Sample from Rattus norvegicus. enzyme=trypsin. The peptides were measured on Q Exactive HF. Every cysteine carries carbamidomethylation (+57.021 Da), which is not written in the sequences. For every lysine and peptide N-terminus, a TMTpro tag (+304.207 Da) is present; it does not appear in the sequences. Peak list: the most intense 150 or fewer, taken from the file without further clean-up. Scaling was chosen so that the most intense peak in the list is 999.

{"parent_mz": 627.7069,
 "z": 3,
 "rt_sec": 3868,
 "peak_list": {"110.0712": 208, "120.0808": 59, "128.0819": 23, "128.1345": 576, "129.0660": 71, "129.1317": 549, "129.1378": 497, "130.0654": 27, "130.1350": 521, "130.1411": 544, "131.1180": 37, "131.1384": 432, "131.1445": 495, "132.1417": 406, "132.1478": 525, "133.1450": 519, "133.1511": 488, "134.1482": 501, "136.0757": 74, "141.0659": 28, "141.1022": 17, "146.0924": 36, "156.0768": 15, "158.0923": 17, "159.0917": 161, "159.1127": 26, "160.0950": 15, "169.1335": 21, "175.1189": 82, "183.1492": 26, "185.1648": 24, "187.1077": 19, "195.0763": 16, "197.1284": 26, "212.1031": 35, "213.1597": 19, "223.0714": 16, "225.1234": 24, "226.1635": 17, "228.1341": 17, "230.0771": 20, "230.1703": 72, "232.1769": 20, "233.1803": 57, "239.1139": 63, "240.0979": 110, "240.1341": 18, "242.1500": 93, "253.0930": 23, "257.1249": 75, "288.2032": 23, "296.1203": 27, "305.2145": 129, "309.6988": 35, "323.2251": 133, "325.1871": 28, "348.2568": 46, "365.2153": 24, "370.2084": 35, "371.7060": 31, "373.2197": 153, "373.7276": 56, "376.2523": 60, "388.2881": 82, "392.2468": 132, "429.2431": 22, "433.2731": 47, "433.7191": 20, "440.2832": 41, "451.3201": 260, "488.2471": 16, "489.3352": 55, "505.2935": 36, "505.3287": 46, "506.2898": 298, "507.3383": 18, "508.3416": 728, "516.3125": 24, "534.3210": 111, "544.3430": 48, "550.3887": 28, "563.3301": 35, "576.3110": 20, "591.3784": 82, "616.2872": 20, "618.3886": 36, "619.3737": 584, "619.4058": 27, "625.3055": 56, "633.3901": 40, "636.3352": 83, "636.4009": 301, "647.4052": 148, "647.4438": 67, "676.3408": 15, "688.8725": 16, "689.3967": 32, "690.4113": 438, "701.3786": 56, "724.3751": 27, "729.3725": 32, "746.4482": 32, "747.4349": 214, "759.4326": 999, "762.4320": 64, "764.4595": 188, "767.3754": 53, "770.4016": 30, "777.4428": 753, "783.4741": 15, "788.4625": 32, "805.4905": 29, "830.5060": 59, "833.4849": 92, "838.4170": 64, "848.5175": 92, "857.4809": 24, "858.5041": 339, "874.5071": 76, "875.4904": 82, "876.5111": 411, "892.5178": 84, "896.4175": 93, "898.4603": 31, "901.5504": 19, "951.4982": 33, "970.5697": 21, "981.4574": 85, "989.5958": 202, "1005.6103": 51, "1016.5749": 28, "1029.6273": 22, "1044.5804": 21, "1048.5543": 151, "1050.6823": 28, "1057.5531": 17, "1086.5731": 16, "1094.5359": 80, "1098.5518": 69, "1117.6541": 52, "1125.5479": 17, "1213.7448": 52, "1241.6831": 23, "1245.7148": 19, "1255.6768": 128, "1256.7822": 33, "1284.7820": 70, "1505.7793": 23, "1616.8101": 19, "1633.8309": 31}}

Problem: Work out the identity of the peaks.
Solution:
  451.3201 y1 +K
  226.1635 y1++
  508.3416 y2 +G
  636.4009 y3 +Q
  764.4595 y4 +Q
  892.5178 y5 +Q
  1005.6103 y6 +L
  392.2468 b1 +S
  506.2898 b2 +N
  619.3737 b3 +L
  690.4113 b4 +A
  777.4428 b5 +S
  876.5111 b6 +V
  989.5958 b7 +L
  1117.6541 b8 +Q
  1245.7148 b9 +Q
  618.3886 y3-H2O
  746.4482 y4-H2O
  747.4349 y4-NH3
  875.4904 y5-NH3
  759.4326 b5-H2O
  858.5041 b6-H2O
  591.3784 a3
  848.5175 a6
  159.1127 int. SV-CO
  185.1648 int. VL-CO
  187.1077 int. SV
  213.1597 int. VL
  228.1341 int. NL
  242.1500 int. LQ
  257.1249 int. QQ
  370.2084 int. LQQ
  305.2145 tag ion
  128.1345 reporter ion
  129.1317 reporter ion
  129.1378 reporter ion
  130.1350 reporter ion
  130.1411 reporter ion
  131.1384 reporter ion
  131.1445 reporter ion
  132.1417 reporter ion
  132.1478 reporter ion
  133.1450 reporter ion
  133.1511 reporter ion
  134.1482 reporter ion

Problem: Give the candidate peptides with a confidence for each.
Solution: SNLASVLQQQGK
Confidence: 99%